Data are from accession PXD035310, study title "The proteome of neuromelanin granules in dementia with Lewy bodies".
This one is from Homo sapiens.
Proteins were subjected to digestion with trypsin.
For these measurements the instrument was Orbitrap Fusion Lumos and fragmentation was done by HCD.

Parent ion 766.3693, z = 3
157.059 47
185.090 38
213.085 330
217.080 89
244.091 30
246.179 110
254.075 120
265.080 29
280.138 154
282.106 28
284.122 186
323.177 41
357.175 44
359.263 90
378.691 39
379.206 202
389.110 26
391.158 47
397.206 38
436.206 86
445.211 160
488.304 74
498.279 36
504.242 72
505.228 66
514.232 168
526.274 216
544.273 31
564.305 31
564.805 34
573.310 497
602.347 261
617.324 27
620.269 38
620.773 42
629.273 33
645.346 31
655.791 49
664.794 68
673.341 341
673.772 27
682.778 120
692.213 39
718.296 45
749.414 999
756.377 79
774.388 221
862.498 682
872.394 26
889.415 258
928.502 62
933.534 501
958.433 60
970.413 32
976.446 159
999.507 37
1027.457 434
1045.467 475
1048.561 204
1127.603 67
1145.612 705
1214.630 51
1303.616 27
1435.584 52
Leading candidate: none found
Precursor neutral mass: 2296.086 Da